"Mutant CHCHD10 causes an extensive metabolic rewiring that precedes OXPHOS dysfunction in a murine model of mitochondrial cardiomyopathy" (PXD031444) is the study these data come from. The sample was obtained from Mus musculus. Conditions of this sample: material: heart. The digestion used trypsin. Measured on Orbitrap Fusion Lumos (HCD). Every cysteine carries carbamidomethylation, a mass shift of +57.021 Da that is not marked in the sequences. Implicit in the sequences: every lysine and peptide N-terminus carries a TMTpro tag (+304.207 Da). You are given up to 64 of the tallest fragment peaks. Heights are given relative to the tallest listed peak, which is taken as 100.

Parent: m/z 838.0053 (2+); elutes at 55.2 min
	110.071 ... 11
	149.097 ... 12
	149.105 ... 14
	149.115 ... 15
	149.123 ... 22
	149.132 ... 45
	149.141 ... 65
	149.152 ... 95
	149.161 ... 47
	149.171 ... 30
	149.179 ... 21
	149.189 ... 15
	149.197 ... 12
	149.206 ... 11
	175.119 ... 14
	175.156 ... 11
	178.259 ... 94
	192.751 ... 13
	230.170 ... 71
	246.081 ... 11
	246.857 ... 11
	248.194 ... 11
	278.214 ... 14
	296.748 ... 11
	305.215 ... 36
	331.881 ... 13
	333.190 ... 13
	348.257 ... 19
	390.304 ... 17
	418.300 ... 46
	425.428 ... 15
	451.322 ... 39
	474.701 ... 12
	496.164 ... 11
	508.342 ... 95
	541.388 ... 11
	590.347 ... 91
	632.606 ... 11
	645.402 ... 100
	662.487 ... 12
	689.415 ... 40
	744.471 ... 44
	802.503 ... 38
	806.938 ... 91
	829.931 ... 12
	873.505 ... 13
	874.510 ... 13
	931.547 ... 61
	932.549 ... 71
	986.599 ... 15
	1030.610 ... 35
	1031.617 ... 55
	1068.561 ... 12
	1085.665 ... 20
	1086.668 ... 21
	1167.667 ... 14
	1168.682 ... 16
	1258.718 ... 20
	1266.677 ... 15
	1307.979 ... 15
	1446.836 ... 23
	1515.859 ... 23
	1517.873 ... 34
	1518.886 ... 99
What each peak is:
y1+ +K 451.322
y2+ +G 508.342
y3+ +H 645.402
y4+ +V 744.471
y5+ +E 873.505
y6+ +I 986.599
y7+ +V 1085.665
b1+ +L 418.300
b3+ +GD 590.347
b4+ +V 689.415
b5+ +I 802.503
b6+ +E 931.547
b7+ +V 1030.610
b8+ +H 1167.667
a1+ 390.304
immonium H 110.071
cleaved tag 305.215
y5+ isotope 874.510
b6+ isotope 932.549
y7+ isotope 1086.668
Possible identities: {"LGDVIEVHGK": "99%"}
Mods: only the fixed ones; Formula: C63[13C]14H129N15[15N]4O21; Mass error: -0.1 ppm; Matched intensity: 41%; Bond coverage: 8 of 9; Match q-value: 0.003; Species: Mus musculus; Observed mass: 1673.996 Da; Termini: one end was not made by the enzyme; Order not fixed by the main ion series: G2-D3